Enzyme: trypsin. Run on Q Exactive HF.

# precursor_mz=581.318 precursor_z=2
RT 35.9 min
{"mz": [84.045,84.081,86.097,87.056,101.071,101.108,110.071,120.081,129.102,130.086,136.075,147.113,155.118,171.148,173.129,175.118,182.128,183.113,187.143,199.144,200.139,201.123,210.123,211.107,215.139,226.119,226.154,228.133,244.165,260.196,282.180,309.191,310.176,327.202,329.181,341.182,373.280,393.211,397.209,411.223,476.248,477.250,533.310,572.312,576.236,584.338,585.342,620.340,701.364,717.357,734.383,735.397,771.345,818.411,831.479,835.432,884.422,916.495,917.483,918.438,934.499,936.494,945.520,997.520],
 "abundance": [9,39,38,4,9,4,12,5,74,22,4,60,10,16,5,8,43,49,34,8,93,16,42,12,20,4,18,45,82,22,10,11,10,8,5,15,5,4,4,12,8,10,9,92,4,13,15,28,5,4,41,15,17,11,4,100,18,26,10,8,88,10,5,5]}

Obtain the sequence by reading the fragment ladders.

In neutral form, the 2+ precursor at m/z 581.318 has a mass of 1160.621 Da.

The y series goes from the C-terminus, and its starting value is water plus a proton (19.018):
y1 147.113: +128.095 = K
y2 260.196: +113.083 = L/I
y3 373.280: +113.084 = L/I
y4 533.310: +160.030 = C(+57.02)
y5 620.340: +87.030 = S
y6 734.383: +114.043 = N
y7 835.432: +101.049 = T
y8 934.499: +99.067 = V
Subtracting the last y ion from MH+: 227.13 = a mass that would fit A + R, or L/I + N, or Q + V

The b-ion series, read from the N-terminus, with a start of 1.007 (one proton):
b2 228.133: +227.126 = a mass that would fit A + R, or L/I + N, or Q + V
b3 327.202: +99.069 = V

What the steps support is <gap 227.126>VTNSC[Carbamidomethyl]LLK; they leave the rest open. Read L as L or I.

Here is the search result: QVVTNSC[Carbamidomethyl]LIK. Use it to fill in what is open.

Gap 227.126 -> QV (227.127)
Total: 1160.622 Da calculated, 1160.621 Da from the precursor.

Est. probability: 0.99
Ions assigned:
| m/z | ion |
|---|---|
| 84.05 | imm Q-17 |
| 84.08 | imm K-17 |
| 86.10 | imm L/I |
| 87.06 | imm N |
| 101.07 | a1 |
| 101.11 | imm K |
| 129.10 | y1-18 |
| 130.09 | y1-17 |
| 147.11 | y1 |
| 171.15 | internal VV-28 |
| 173.13 | internal VT-28 |
| 183.11 | internal VT-18 |
| 199.14 | internal VV |
| 200.14 | a2 |
| 201.12 | internal VT |
| 210.12 | b2-18 |
| 211.11 | b2-17 |
| 228.13 | b2 |
| 260.20 | y2 |
| 309.19 | b3-18 |
| 310.18 | b3-17 |
| 327.20 | b3 |
| 373.28 | y3 |
| 411.22 | b4-17 |
| 533.31 | y4 |
| 572.31 | precursor-18^2 |
| 620.34 | y5 |
| 717.36 | y6-17 |
| 734.38 | y6 |
| 771.35 | b7-18 |
| 818.41 | y7-17 |
| 835.43 | y7 |
| 884.42 | b8-18 |
| 916.50 | y8-18 |
| 934.50 | y8 |
| 997.52 | b9-18 |